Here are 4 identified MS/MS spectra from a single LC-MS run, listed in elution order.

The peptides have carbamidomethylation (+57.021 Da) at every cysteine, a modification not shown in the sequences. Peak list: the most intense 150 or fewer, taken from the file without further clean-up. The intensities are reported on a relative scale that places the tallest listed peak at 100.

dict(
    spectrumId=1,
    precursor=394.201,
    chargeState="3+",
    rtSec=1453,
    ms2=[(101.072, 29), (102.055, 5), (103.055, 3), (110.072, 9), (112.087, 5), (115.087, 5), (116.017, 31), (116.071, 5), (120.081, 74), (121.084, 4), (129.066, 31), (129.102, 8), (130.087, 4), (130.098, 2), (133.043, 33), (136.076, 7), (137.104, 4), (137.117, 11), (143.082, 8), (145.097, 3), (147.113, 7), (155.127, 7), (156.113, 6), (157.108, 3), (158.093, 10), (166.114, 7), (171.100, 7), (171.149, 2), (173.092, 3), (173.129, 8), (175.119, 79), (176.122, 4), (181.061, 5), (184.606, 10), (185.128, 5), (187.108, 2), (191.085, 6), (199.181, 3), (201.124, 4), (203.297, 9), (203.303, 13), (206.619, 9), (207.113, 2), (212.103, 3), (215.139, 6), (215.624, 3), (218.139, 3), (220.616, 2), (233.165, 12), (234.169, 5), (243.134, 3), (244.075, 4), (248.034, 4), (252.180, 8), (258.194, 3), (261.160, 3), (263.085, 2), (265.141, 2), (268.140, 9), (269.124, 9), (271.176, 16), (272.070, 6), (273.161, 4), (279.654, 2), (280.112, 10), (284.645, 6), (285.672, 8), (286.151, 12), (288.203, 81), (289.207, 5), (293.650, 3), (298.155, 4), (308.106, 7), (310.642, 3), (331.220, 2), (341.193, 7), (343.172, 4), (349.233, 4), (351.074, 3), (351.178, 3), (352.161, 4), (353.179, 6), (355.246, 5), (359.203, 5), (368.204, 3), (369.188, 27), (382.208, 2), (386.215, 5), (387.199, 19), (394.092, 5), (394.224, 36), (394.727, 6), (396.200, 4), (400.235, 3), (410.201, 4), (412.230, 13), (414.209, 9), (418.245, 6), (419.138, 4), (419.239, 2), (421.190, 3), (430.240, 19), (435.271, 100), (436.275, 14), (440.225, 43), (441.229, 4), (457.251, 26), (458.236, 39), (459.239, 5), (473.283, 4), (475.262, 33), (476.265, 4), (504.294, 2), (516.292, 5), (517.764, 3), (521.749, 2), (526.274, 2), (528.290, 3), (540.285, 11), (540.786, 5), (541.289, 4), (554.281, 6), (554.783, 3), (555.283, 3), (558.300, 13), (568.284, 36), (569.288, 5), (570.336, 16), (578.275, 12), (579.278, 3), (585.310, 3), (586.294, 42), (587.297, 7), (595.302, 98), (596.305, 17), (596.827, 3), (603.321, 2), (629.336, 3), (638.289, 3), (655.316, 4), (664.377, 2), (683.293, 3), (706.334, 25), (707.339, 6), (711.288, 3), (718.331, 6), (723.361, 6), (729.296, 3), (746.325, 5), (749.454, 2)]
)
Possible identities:
1. ERTAQCFLR 0.99
Molecular formula: C49H81N17O15S
Theoretical neutral mass: 1179.5819 Da
Order not fixed by the main ion series: none
Explained peaks:
175.119	y1+
288.203	y2+
435.271	y3+
218.139	y3++
595.302	y4+
298.155	y4++
723.361	y5+
526.274	y8++
286.151	b2+
387.199	b3+
458.236	b4+
586.294	b5+
293.650	b5++
746.325	b6+
157.108	y1-H2O+
158.093	y1-NH3+
271.176	y2-NH3+
418.245	y3-NH3+
578.275	y4-NH3+
706.334	y5-NH3+
517.764	y8-NH3++
268.140	b2-H2O+
269.124	b2-NH3+
369.188	b3-H2O+
440.225	b4-H2O+
220.616	b4-H2O++
568.284	b5-H2O+
284.645	b5-H2O++
729.296	b6-NH3+
102.055	a1+
359.203	a3+
430.240	a4+
558.300	a5+
718.331	a6+
145.097	int(TA-CO)
173.092	int(TA)
233.165	int(FL-CO)
261.160	int(FL)
280.112	int(CF-CO)
308.106	int(CF)
421.190	int(CFL)
457.251	int(RTAQ)
101.072	immonium Q
112.087	immonium R-NH3
120.081	immonium F
133.043	immonium C(cam)
121.084	immonium F isotope
176.122	y1+ isotope
289.207	y2+ isotope
436.275	y3+ isotope
441.229	b4-H2O+ isotope
459.239	b4+ isotope
569.288	b5-H2O+ isotope
579.278	y4-NH3+ isotope
587.297	b5+ isotope
596.305	y4+ isotope
707.339	y5-NH3+ isotope

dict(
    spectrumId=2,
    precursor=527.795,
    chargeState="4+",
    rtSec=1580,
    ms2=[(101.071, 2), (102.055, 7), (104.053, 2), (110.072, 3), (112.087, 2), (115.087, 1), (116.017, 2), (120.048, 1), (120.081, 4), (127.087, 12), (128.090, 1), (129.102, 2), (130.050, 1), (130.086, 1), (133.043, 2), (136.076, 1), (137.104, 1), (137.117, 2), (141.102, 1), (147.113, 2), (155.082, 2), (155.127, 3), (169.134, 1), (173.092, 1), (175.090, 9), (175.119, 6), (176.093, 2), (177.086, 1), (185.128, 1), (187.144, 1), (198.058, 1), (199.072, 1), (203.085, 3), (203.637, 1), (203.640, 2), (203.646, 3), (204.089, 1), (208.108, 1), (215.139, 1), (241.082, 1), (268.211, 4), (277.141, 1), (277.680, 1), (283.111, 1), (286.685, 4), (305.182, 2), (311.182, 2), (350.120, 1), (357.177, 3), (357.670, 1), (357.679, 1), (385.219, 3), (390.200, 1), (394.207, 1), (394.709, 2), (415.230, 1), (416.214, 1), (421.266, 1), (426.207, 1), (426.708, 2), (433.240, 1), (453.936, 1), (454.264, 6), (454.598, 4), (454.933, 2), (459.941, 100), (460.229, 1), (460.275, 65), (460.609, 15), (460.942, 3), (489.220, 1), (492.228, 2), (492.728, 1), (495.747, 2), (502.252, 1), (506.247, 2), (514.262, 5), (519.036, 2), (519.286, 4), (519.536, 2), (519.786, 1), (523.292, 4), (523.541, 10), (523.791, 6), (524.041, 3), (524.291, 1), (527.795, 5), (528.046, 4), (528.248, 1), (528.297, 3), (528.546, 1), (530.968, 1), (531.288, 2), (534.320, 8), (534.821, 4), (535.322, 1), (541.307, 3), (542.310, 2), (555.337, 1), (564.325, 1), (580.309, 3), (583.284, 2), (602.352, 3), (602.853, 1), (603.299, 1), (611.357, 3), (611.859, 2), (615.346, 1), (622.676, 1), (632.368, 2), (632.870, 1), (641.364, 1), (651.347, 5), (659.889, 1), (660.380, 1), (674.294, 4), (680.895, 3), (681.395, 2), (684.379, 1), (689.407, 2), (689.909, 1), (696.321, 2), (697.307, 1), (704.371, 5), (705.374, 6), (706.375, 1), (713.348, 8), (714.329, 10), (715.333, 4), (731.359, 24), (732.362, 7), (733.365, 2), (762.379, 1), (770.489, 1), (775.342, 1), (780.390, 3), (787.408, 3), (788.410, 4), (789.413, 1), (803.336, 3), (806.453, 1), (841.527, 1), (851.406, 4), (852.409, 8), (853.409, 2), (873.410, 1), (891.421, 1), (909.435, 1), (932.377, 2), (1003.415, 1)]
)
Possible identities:
1. QPHRPDPGRPVGLEQLRR 0.90
Molecular formula: C90H150N34O25
Theoretical neutral mass: 2107.1511 Da
Order not fixed by the main ion series: Q1-D6, P7-R9, P10-E14, Q15-R17
Explained peaks:
175.119	y1+
286.685	y4++
534.320	y9++
689.407	y12++
459.941	y12+++
731.359	b6+
555.337	y4-NH3+
684.379	y5-NH3+
632.368	y11-NH3++
680.895	y12-NH3++
208.108	b2-H2O+
502.252	b4-NH3+
713.348	b6-H2O+
714.329	b6-NH3+
357.177	b6-H2O++
357.670	b6-NH3++
101.071	a1+
523.292	precursor-H2O++++
523.541	precursor-NH3++++
527.795	precursor++++
127.087	int(PG-CO)
155.082	int(PG)
311.182	int(PGR)
426.207	int(DPGR)
506.247	int(HRPD)
564.325	int(PGRPVG)
603.299	int(PHRPD)
102.055	immonium E
110.072	immonium H
112.087	immonium R-NH3
128.090	int(PG-CO) isotope
357.679	b6-H2O++ isotope
460.275	y12+++ isotope
460.609	y12+++ 2nd isotope
460.942	y12+++ 3rd isotope
523.791	precursor-NH3++++ isotope
524.041	precursor-NH3++++ 2nd isotope
524.291	precursor-NH3++++ 3rd isotope
528.046	precursor++++ isotope
528.297	precursor++++ 2nd isotope
528.546	precursor++++ 3rd isotope
534.821	y9++ isotope
535.322	y9++ 2nd isotope
632.870	y11-NH3++ isotope
681.395	y12-NH3++ isotope
689.909	y12++ isotope
715.333	b6-NH3+ isotope
732.362	b6+ isotope
733.365	b6+ 2nd isotope

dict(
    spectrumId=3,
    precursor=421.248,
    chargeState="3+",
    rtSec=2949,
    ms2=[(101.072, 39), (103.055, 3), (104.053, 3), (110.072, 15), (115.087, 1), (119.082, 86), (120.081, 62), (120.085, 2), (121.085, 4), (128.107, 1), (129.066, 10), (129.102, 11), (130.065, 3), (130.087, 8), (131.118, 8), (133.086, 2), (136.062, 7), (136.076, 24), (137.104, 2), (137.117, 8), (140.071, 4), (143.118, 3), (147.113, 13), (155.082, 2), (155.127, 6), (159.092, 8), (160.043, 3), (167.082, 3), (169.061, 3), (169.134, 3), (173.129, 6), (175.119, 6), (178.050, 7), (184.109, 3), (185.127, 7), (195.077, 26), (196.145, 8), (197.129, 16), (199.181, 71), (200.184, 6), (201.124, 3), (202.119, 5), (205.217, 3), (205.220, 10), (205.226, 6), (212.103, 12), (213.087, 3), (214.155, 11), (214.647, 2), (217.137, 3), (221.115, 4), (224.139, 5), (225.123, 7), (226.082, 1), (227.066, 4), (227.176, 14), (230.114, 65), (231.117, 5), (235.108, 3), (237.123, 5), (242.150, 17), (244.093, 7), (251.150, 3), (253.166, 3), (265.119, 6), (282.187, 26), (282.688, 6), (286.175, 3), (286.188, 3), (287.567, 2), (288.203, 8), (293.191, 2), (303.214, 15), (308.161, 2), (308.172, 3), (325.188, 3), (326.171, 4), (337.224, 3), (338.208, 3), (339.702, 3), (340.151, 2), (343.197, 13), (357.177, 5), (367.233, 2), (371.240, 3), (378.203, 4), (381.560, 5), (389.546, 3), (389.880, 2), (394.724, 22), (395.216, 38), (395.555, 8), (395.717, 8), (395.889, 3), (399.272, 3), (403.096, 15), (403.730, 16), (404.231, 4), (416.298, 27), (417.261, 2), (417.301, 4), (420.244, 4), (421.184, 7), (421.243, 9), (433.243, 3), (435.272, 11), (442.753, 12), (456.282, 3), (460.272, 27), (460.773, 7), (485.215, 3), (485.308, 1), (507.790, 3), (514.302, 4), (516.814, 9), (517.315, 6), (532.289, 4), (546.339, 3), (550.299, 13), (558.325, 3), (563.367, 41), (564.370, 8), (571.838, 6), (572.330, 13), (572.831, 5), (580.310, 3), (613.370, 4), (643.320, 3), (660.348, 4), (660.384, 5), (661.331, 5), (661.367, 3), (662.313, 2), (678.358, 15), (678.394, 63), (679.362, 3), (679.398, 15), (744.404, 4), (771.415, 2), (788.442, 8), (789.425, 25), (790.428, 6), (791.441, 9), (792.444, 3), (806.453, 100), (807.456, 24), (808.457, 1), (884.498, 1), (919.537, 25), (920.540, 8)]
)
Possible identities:
1. TQIIQDFLRK 0.99
Molecular formula: C57H96N16O16
Theoretical neutral mass: 1260.7190 Da
Order not fixed by the main ion series: T1-Q2
Explained peaks:
147.113	y1+
303.214	y2+
416.298	y3+
563.367	y4+
282.187	y4++
678.394	y5+
339.702	y5++
806.453	y6+
403.730	y6++
919.537	y7+
460.272	y7++
516.814	y8++
230.114	b2+
343.197	b3+
456.282	b4+
129.102	y1-H2O+
130.087	y1-NH3+
286.188	y2-NH3+
399.272	y3-NH3+
546.339	y4-NH3+
660.384	y5-H2O+
661.367	y5-NH3+
788.442	y6-H2O+
789.425	y6-NH3+
394.724	y6-H2O++
395.216	y6-NH3++
571.838	y9-H2O++
572.330	y9-NH3++
212.103	b2-H2O+
213.087	b2-NH3+
325.188	b3-H2O+
326.171	b3-NH3+
202.119	a2+
199.181	int(II-CO)
214.155	int(QI-CO)
227.176	int(II)
242.150	int(QI)
244.093	int(QD)
357.177	int(IQD)
417.261	int(FLR)
532.289	int(DFLR)
101.072	immonium Q
120.081	immonium F
121.085	immonium F isotope
200.184	int(II-CO) isotope
231.117	b2+ isotope
282.688	y4++ isotope
395.717	y6-NH3++ isotope
404.231	y6++ isotope
417.301	y3+ isotope
460.773	y7++ isotope
517.315	y8++ isotope
564.370	y4+ isotope
572.831	y9-NH3++ isotope
679.398	y5+ isotope
790.428	y6-NH3+ isotope
807.456	y6+ isotope
808.457	y6+ 2nd isotope
920.540	y7+ isotope

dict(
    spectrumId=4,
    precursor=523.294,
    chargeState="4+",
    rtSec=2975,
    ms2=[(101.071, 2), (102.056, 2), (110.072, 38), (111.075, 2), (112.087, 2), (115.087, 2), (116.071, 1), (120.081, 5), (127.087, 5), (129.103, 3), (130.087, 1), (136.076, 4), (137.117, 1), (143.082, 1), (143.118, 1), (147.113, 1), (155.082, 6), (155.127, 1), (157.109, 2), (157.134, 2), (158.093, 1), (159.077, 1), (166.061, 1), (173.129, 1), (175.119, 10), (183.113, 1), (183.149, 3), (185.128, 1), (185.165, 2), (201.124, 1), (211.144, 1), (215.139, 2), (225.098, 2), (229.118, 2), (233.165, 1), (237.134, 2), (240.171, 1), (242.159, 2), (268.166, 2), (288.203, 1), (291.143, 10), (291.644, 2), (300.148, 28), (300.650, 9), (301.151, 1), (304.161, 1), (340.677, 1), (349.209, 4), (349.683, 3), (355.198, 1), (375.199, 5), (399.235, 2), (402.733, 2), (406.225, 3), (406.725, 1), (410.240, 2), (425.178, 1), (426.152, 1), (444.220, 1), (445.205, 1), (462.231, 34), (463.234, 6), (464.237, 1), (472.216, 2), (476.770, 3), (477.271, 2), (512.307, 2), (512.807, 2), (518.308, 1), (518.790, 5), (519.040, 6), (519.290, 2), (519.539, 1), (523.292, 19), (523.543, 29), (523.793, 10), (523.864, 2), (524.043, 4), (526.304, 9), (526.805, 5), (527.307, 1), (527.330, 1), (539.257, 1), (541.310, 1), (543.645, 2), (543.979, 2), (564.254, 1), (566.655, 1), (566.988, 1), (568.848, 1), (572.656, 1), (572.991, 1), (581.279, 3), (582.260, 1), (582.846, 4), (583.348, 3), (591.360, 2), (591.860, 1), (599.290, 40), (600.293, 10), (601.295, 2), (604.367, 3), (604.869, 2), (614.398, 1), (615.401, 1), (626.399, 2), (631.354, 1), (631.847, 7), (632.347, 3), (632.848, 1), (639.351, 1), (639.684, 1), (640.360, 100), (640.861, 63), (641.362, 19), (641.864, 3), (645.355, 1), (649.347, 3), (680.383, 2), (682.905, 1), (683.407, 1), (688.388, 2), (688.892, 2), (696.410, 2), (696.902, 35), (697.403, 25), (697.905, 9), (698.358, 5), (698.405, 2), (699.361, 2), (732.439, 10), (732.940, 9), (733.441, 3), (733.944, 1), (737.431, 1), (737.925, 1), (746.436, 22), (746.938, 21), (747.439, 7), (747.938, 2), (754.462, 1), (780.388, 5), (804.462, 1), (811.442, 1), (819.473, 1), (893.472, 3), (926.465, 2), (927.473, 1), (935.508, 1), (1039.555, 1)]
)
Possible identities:
1. RLEAARPSAVLDLVHSAER 0.99
Molecular formula: C89H152N30O28
Theoretical neutral mass: 2089.1392 Da
Order not fixed by the main ion series: L2-E3, P7-A9
Explained peaks:
175.119	y1+
304.161	y2+
375.199	y3+
462.231	y4+
599.290	y5+
300.148	y5++
698.358	y6+
349.683	y6++
811.442	y7+
406.225	y7++
926.465	y8+
1039.555	y9+
645.355	y18+++
399.235	b3+
541.310	b5+
349.209	b6++
476.770	b9++
526.304	b10++
582.846	b11++
640.360	b12++
696.902	b13++
746.436	b14++
543.645	b15+++
572.656	b16+++
639.351	b18+++
157.109	y1-H2O+
158.093	y1-NH3+
444.220	y4-H2O+
445.205	y4-NH3+
581.279	y5-H2O+
582.260	y5-NH3+
291.143	y5-H2O++
340.677	y6-H2O++
127.087	b2-NH3++
680.383	b6-NH3+
935.508	b9-NH3+
631.354	b12-H2O++
631.847	b12-NH3++
688.388	b13-NH3++
737.431	b14-H2O++
737.925	b14-NH3++
518.790	precursor-H2O++++
519.040	precursor-NH3++++
523.292	precursor++++
115.087	int(AA-CO)
143.082	int(AA)
159.077	int(SA)
201.124	int(LD-CO)
225.098	int(HS)
229.118	int(LD)
237.134	int(VH)
355.198	int(PSAV)
425.178	int(HSAE)
102.056	immonium E
110.072	immonium H
112.087	immonium R-NH3
111.075	immonium H isotope
291.644	y5-H2O++ isotope
300.650	y5++ isotope
301.151	y5++ 2nd isotope
406.725	y7++ isotope
463.234	y4+ isotope
464.237	y4+ 2nd isotope
477.271	b9++ isotope
519.290	precursor-NH3++++ isotope
519.539	precursor-NH3++++ 2nd isotope
523.543	precursor++++ isotope
523.793	precursor++++ 2nd isotope
524.043	precursor++++ 3rd isotope
526.805	b10++ isotope
527.307	b10++ 2nd isotope
543.979	b15+++ isotope
572.991	b16+++ isotope
583.348	b11++ isotope
600.293	y5+ isotope
601.295	y5+ 2nd isotope
632.347	b12-NH3++ isotope
632.848	b12-NH3++ 2nd isotope
639.684	b18+++ isotope
640.861	b12++ isotope
641.362	b12++ 2nd isotope
641.864	b12++ 3rd isotope
688.892	b13-NH3++ isotope
697.403	b13++ isotope
697.905	b13++ 2nd isotope
698.405	b13++ 3rd isotope
699.361	y6+ isotope
746.938	b14++ isotope
747.439	b14++ 2nd isotope
747.938	b14++ 3rd isotope
927.473	y8+ isotope

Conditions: Organism of origin: Homo sapiens. Experimental condition: strain: HEK293; material: cells; method: SILAC labelling; fraction: 06. Proteins were proteolysed with trypsin. Fragmentation mode: HCD.